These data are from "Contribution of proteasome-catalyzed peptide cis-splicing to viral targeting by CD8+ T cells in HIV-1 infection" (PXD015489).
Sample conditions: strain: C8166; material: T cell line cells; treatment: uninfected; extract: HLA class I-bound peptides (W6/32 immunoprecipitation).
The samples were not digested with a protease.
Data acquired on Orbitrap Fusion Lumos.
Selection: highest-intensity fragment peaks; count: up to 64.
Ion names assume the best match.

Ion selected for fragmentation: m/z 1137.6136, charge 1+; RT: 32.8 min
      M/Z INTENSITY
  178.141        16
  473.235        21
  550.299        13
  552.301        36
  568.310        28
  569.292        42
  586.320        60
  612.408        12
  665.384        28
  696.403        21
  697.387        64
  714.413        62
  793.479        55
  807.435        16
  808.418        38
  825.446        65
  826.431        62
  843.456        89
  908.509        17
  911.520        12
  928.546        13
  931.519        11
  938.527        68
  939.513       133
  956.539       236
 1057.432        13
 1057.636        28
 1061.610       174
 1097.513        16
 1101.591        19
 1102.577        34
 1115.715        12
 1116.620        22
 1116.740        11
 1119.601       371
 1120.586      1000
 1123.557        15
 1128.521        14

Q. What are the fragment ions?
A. b4 = 473.235; y4 = 552.301; b5-H2O = 568.310; b5-NH3 = 569.292; b5 = 586.320; y5 = 665.384; b6-H2O = 696.403; b6-NH3 = 697.387; b6 = 714.413; y6 = 793.479; b7-H2O = 825.446; b7-NH3 = 826.431; b7 = 843.456; y7 = 908.509; a8 = 928.546; b8-H2O = 938.527; b8-NH3 = 939.513; b8 = 956.539; parent-H2O = 1119.601; parent-NH3 = 1120.586

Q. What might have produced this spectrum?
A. QTDKLKELY [firm]

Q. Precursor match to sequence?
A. The m/z should be 1137.6150 in theory, so the error is -1.2 ppm.

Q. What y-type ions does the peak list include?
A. y4, y5, y6 and y7.

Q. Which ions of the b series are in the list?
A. b4, b5, b6, b7 and b8.